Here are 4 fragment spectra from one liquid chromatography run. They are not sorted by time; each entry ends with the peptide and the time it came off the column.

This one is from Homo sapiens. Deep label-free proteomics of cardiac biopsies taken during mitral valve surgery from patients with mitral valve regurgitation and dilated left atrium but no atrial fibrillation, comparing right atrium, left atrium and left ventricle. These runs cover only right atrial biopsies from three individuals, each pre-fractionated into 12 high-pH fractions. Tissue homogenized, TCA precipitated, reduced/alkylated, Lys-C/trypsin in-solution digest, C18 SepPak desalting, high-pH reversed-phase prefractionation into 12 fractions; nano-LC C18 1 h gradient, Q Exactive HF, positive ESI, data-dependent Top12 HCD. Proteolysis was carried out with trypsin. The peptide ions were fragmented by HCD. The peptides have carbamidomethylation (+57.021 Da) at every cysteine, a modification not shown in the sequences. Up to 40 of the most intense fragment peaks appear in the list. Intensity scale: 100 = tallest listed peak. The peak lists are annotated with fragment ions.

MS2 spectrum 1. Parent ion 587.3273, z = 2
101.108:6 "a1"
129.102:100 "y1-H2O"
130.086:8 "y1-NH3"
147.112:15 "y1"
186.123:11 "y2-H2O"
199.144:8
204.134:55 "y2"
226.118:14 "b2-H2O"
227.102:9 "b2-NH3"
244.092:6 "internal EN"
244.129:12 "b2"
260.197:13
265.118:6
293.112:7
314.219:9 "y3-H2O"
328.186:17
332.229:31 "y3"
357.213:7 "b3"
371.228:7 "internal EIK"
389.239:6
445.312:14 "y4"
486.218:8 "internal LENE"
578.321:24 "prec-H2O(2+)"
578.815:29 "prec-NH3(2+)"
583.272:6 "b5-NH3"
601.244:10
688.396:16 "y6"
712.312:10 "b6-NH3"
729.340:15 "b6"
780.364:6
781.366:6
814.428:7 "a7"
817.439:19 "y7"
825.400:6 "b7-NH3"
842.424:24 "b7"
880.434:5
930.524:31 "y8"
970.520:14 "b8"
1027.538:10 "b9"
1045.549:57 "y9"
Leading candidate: KDLENEIKGK
Estimated confidence: 99%
Recorded at 11.9 min

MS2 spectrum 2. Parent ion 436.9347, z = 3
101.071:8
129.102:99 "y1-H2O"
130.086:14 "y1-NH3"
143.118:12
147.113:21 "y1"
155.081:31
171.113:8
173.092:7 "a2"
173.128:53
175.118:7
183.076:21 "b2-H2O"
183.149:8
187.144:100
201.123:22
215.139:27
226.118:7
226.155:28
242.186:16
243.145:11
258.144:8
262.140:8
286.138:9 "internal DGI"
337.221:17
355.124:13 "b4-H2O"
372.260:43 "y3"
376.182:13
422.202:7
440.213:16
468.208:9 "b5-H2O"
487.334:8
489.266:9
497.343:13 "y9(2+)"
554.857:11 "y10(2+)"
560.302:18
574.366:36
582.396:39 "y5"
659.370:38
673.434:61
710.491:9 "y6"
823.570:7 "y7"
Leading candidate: EADGILKPLPKK
Estimated confidence: 99%
Recorded at 20.5 min

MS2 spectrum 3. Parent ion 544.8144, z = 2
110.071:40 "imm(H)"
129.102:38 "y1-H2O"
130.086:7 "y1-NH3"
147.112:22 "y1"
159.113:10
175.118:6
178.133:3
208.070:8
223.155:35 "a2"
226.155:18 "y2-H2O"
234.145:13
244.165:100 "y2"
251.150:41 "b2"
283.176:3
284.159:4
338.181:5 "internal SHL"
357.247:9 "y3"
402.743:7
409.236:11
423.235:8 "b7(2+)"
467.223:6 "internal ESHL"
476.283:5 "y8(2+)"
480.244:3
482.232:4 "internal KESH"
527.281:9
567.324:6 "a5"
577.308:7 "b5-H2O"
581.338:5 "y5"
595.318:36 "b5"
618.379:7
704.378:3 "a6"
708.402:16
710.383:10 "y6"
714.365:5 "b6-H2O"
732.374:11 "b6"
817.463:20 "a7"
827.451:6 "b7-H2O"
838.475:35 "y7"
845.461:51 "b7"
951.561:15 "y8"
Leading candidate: HLKESHLPK
Estimated confidence: 99%
Recorded at 6.7 min

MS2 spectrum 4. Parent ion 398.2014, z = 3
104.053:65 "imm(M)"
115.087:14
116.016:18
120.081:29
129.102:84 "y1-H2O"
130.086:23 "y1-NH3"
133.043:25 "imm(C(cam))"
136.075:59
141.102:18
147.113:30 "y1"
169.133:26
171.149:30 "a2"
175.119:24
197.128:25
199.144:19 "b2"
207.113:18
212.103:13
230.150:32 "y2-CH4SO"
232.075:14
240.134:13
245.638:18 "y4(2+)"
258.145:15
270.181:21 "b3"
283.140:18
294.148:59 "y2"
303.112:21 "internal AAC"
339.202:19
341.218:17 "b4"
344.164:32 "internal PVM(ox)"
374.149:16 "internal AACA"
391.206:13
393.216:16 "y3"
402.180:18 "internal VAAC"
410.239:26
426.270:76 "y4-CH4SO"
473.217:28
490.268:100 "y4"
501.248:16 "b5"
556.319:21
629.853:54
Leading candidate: VVAACAMPVM(ox)K
Estimated confidence: 99%
Recorded at 23.5 min